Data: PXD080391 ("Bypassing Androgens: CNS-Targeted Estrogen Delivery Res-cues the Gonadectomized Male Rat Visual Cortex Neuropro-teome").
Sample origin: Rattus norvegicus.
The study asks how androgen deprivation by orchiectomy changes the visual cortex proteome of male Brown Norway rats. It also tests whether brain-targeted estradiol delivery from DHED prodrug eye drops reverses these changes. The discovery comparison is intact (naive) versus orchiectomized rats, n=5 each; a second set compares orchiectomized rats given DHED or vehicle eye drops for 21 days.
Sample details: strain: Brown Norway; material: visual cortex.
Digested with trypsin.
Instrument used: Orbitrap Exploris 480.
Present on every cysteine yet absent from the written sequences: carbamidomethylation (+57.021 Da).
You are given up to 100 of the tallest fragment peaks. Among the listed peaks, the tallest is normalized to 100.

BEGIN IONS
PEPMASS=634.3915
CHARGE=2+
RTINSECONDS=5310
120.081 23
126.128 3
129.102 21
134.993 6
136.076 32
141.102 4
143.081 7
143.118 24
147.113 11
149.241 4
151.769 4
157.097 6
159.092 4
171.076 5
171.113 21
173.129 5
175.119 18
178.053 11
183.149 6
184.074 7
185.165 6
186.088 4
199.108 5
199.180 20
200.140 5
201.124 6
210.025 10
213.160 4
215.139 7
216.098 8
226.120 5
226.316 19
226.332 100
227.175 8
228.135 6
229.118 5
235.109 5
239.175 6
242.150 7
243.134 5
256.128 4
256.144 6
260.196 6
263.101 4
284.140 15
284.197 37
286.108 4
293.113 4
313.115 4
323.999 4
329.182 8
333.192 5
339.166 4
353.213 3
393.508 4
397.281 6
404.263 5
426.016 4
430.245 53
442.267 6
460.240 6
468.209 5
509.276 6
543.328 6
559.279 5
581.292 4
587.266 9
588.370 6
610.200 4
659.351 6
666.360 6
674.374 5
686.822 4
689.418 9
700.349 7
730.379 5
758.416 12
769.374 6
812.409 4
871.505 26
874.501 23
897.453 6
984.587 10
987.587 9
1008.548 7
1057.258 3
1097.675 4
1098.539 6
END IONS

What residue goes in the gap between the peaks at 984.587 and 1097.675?
Measured gap 113.088 versus residue mass 113.084: a match to leucine or isoleucine (L/I).

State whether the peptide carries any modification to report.
No, there is none to report.

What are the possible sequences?
1. GLLIINTLPWK | 99%

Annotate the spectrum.
y1-H2O 129.102; a2 143.118; y1 147.113; imm. W 159.092; b2 171.113; b3 284.197; internal-INT 329.182; y2 333.192; b4 397.281; y3 430.245; internal-IINT 442.267; y4 543.328; y6 758.416; y7 871.505; y8 984.587; y9 1097.675
Looks chimeric with: TPASETLSQLGQTLQSLK, 3+, precursor 634.68. Ions: b2 199.108; y2 260.196; b6 587.266; y5 588.370; y6 689.418; b7 700.349; y8 874.501; y9 987.587